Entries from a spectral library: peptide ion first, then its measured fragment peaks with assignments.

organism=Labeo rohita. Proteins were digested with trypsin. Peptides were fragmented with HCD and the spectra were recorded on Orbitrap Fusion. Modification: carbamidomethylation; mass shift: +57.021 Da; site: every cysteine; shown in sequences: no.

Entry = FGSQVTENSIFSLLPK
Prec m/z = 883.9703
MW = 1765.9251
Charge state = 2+
Mass | rel_int | label
---: | ---: | ---:
101.070 | 6 | Q immonium
120.079 | 20 | F immonium
129.101 | 10 | y1-H2O
136.074 | 16 | 
147.111 | 7 | y1
157.785 | 5 | 
169.059 | 6 | 
173.473 | 100 | 
175.118 | 11 | 
186.122 | 6 | 
205.096 | 7 | b2
216.096 | 7 | 
228.132 | 8 | 
242.147 | 8 | 
244.164 | 31 | y2
273.119 | 6 | GSQ internal
283.103 | 7 | 
286.275 | 6 | 
301.109 | 9 | 
314.145 | 7 | 
420.189 | 9 | b4
474.231 | 6 | 
480.168 | 8 | 
550.077 | 6 | 
557.362 | 8 | y5
704.432 | 12 | y6
773.367 | 8 | 
820.418 | 7 | 
904.546 | 7 | y8
921.493 | 8 | 
992.526 | 12 | 
1018.555 | 11 | 
1065.539 | 8 | 
1092.604 | 7 | 
1179.260 | 8 | 
1193.592 | 12 | 
1248.674 | 35 | y11
1287.735 | 12 | 
1288.709 | 7 | 
1347.743 | 9 | y12
Est. probability: 99%

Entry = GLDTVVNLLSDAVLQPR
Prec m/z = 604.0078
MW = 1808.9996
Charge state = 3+
Mass | rel_int | label
---: | ---: | ---:
102.590 | 8 | 
120.080 | 17 | 
127.900 | 7 | 
129.101 | 8 | 
133.085 | 10 | 
143.117 | 40 | a2
173.464 | 100 | 
173.483 | 72 | 
231.883 | 10 | 
255.143 | 15 | y2-NH3
272.169 | 17 | y2
277.913 | 11 | 
286.135 | 11 | b3
327.153 | 12 | 
348.227 | 14 | 
387.187 | 12 | b4
400.230 | 20 | y3
452.271 | 19 | 
513.309 | 46 | y4
612.379 | 29 | y5
683.416 | 20 | y6
798.450 | 17 | y7
885.470 | 63 | y8
960.939 | 11 | 
998.539 | 15 | y9
1444.475 | 12 | 
Est. probability: 99%

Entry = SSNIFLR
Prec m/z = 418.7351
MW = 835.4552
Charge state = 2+
Mass | rel_int | label
---: | ---: | ---:
102.054 | 21 | 
110.070 | 16 | 
120.080 | 46 | F immonium
129.065 | 25 | 
129.101 | 79 | 
136.074 | 88 | 
141.101 | 15 | 
147.075 | 49 | a2
147.111 | 13 | 
149.022 | 25 | 
159.090 | 12 | 
173.470 | 51 | 
175.070 | 23 | b2
175.117 | 89 | y1
183.147 | 18 | 
186.122 | 18 | 
200.138 | 21 | NI-CO internal
201.122 | 85 | 
215.137 | 19 | 
228.132 | 14 | NI internal
233.091 | 13 | 
233.163 | 17 | 
244.163 | 18 | 
249.158 | 15 | 
271.174 | 14 | y2-NH3
288.201 | 35 | y2
359.201 | 22 | 
435.268 | 100 | y3
440.235 | 11 | 
487.296 | 18 | 
548.352 | 45 | y4
558.336 | 14 | 
599.345 | 13 | 
600.367 | 18 | 
645.365 | 21 | y5-NH3
662.393 | 76 | y5
732.401 | 14 | y6-NH3
749.423 | 11 | y6
763.439 | 18 | 
809.479 | 14 | 
Est. probability: 99%

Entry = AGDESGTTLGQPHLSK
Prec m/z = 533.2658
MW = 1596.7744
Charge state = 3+
Mass | rel_int | label
---: | ---: | ---:
101.070 | 29 | a2
120.080 | 26 | 
127.049 | 16 | 
127.085 | 16 | 
129.064 | 29 | b2
129.101 | 60 | y1-H2O
130.085 | 20 | y1-NH3
136.074 | 31 | 
143.116 | 54 | 
145.096 | 16 | 
147.111 | 51 | y1
171.111 | 17 | 
173.091 | 26 | 
173.465 | 48 | 
173.484 | 17 | 
175.117 | 33 | 
187.143 | 52 | 
199.070 | 15 | 
217.080 | 23 | 
234.142 | 28 | y2
235.117 | 22 | 
244.090 | 54 | b3
244.163 | 16 | 
245.074 | 27 | 
246.125 | 51 | 
262.138 | 18 | 
432.243 | 19 | 
531.308 | 14 | 
581.335 | 88 | y5
664.287 | 14 | 
692.838 | 15 | 
693.344 | 25 | 
737.396 | 26 | 
763.409 | 16 | 
766.414 | 100 | y7
793.334 | 58 | 
850.460 | 34 | 
879.494 | 29 | y8
892.400 | 39 | 
980.541 | 27 | y9
Est. probability: 99%